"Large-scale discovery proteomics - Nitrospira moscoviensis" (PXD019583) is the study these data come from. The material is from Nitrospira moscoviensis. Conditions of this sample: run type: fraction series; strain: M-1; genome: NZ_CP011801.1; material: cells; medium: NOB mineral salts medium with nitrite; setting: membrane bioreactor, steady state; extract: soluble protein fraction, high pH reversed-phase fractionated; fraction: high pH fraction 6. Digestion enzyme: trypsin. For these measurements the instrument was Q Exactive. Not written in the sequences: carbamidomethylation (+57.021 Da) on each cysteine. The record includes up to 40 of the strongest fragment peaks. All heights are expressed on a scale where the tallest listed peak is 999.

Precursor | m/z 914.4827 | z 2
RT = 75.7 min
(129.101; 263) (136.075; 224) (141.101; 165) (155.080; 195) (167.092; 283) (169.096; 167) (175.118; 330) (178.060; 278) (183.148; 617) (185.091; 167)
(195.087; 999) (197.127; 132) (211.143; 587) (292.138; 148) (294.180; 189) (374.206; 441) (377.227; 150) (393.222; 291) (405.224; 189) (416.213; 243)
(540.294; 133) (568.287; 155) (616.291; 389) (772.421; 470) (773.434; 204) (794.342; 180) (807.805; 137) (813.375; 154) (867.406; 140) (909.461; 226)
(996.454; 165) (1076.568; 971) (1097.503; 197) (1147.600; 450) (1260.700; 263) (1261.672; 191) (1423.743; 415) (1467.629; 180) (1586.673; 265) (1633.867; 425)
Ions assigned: 136.08 (immonium Y) | 141.10 (int AP-CO) | 167.09 (a2) | 169.10 (int AP) | 175.12 (y1) | 183.15 (int PI-CO) | 185.09 (int PS) | 195.09 (b2) | 211.14 (int PI) | 292.14 (b3) | 374.21 (int PIY) | 377.23 (a4) | 393.22 (y3) | 405.22 (b4) | 540.29 (a5) | 568.29 (b5) | 1076.57 (y10) | 1147.60 (y11) | 1260.70 (y12) | 1423.74 (y13) | 1633.87 (y15)
Top hit: GHPIYIAPSILSADFAR - 90%
Modifications: none
Formula: C85H130N22O23
Explained intensity: 64%
Bonds covered: 8 of 16
Source protein: Ribulose-phosphate 3-epimerase (cbbE, A0A0K2G709)
Location: 2-18
Observed mass: 1826.951 Da
Looks chimeric with: TTVSTAHDITFVPGDTTECFNLGTR (3+, m/z 914.10): 813.38 (b8) | 867.41 (y7) | 996.45 (y8) | 1097.50 (y9)